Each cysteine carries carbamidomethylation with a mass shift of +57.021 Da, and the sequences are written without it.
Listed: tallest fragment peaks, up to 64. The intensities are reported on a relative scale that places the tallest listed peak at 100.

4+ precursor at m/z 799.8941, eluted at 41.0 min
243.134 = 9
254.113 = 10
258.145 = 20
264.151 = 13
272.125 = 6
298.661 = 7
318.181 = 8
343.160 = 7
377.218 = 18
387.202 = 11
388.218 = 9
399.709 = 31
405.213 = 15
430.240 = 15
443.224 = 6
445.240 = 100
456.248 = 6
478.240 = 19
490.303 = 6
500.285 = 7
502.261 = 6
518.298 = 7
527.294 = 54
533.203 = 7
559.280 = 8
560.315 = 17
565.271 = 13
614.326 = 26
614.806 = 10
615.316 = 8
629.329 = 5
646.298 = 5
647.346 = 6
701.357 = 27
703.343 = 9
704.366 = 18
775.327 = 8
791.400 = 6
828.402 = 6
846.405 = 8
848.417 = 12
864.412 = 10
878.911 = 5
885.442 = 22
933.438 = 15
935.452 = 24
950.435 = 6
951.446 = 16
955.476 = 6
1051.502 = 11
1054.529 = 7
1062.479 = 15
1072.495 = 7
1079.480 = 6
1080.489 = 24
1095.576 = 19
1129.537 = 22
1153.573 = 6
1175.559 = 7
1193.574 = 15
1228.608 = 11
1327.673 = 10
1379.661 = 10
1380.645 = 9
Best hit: SSPALKEDSVDVVLEDCKEPLSPSSPPTGR
How sure: confident
Formula: C135H222N36O51S; Theoretical neutral mass: 3195.5605 Da; Precursor mass error: -4.1 ppm; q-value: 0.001; Protein match: DNA (cytosine-5)-methyltransferase 3-like (Dnmt3l, Q9CWR8); Location: 40-69; Protein's organism: Mus musculus
Ion assignments: 527.294 y5, 399.709 y8^2, 701.357 y7, 614.326 y6, 935.452 y17^2, 1129.537 b11, 885.442 y9, 258.145 internal-KE, 1095.576 y11, 430.240 y4, 264.151 y5^2, 565.271 b11^2, 1228.608 b12, 1051.502 b19^2, 254.113 b3-H2O, 614.806 b12^2, 1327.673 b13, 243.134 internal-LE, 533.203 internal-EDCK, 343.160 b4, 298.661 y6-H2O^2, 955.476 b27^3, 828.402 b8, 443.224 y9^2, 272.125 b3, 456.248 b5, 878.911 y16^2

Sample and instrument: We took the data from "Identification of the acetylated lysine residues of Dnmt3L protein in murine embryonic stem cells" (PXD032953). The sample material stems from Mus musculus. Experimental condition: strain: embryonic stem cells; material: FLAG immunoprecipitate, gel band near 50 kDa; extract: anti-FLAG immunoprecipitation, in-gel trypsin/LysC digest. Digestion of the proteins employed trypsin. The experiment used Q Exactive as its mass spectrometer.